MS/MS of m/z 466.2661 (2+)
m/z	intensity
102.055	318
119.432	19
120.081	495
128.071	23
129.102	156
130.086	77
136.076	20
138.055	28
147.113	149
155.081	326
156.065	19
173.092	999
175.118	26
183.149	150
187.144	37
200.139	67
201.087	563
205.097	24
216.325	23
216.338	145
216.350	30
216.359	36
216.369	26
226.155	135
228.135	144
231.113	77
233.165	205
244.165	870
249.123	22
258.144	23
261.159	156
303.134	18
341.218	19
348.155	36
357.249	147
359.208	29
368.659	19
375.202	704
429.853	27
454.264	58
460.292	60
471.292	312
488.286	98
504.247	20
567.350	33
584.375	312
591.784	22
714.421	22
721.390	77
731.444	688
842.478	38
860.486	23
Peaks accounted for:
147.11 y1 +K
244.17 y2 +P
357.25 y3 +L
471.29 y4 +N
584.38 y5 +I
731.44 y6 +F
860.49 y7 +E
201.09 b2 +AE
348.16 b3 +F
129.10 y1-H2O
130.09 y1-NH3
226.16 y2-H2O
454.26 y4-NH3
567.35 y5-NH3
714.42 y6-NH3
842.48 y7-H2O
173.09 a2
200.14 IN-CO internal
228.14 IN internal
233.17 FI-CO internal
261.16 FI internal
341.22 INL internal
375.20 FIN internal
488.29 FINL internal
504.25 EFIN internal
102.06 immonium E
120.08 immonium F
Sequence: AEFINLPK
Match probability: 99%
Close rivals: none found
Modified residues: none
Calculated monoisotopic mass: 930.5175 Da
Mass error: +0.2 ppm
Intensity explained: 84%
Bonds covered: 7 of 7
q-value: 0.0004
Neutral mass: 930.518 Da
Residues whose order the peaks leave open: none

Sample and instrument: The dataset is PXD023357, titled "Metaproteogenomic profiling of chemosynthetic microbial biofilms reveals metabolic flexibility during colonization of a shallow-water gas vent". Experimental condition: organism: microbial mat metagenome (Epsilon- and Gammaproteobacteria); material: filamentous microbial biofilm; setting: shallow-water marine gas vent, about 3 m depth; extract: total protein, Laemmli buffer and urea, in-gel trypsin digest; method: label-free nanoLC-MS/MS, C18, Q Exactive HF, data-dependent acquisition. Cleaved with trypsin.